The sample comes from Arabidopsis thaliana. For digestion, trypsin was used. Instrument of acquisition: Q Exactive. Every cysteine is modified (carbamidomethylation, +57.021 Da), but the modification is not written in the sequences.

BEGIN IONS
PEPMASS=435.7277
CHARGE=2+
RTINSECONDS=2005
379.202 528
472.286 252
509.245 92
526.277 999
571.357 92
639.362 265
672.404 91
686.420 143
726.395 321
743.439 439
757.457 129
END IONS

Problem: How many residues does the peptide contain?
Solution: It contains 8 residues.

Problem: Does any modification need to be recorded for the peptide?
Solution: Negative.

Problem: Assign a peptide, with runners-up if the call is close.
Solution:
1. GSSLFGFR [very strong]

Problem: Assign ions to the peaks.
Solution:
mz,ion
379.202,y3 +GFR
526.277,y4 +F
639.362,y5 +L
726.395,y6 +S
509.245,y4-NH3

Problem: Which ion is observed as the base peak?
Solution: The peak at m/z 526.277 comes from y4, that is, the last 4 residues (FGFR), charge 1+.

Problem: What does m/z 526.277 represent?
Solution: That peak, m/z 526.277, is y4: the last 4 residues (FGFR), charge 1+.

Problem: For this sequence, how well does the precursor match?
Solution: From the calculated m/z, 435.7271, an error of +1.5 ppm follows.